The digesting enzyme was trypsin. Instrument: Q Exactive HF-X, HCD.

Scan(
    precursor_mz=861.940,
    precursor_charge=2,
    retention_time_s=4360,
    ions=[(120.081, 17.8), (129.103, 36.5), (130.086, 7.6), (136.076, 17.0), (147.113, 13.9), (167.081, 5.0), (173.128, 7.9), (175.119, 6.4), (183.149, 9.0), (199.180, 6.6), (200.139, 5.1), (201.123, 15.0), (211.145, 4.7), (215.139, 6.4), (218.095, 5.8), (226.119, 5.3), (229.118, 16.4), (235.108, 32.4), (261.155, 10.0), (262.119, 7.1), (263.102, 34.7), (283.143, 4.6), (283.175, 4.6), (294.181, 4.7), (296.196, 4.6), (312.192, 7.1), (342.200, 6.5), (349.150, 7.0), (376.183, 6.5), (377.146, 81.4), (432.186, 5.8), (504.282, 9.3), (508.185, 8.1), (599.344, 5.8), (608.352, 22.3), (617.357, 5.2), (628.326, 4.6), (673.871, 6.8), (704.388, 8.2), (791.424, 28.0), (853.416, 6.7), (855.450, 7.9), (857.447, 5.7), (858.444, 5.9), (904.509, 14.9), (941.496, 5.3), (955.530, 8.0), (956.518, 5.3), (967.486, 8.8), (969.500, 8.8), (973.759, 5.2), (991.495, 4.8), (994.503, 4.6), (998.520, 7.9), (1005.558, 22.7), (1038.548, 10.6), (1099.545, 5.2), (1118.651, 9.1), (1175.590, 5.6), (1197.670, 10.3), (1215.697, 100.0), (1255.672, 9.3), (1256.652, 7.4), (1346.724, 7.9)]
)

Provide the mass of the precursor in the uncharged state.
Multiplying (m/z − 1.00728) by 2 gives a neutral mass of 1721.865 Da.

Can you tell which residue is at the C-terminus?
That is lysine (K).

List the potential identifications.
DFNMPLTISSLKDGGK, probability 0.99

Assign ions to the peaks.
147.113 y1+; 261.155 y3+; 376.183 y4+; 504.282 y5+; 617.357 y6+; 704.388 y7+; 791.424 y8+; 904.509 y9+; 1005.558 y10+; 1118.651 y11+; 1215.697 y12+; 608.352 y12++; 1346.724 y13+; 673.871 y13++; 263.102 b2+; 377.146 b3+; 508.185 b4+; 129.103 y1-H2O+; 130.086 y1-NH3+; 599.344 y6-H2O+; 1197.670 y12-H2O+; 235.108 a2+; 349.150 a3+; 853.416 precursor-NH3++; 173.128 int IS-CO; 183.149 int PL-CO; 201.123 int IS; 211.145 int PL; 215.139 int LT; 262.119 int FN; 294.181 int PLT-H2O; 312.192 int PLT; 120.081 immonium F

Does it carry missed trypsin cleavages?
Number missed: 1, directly after K12.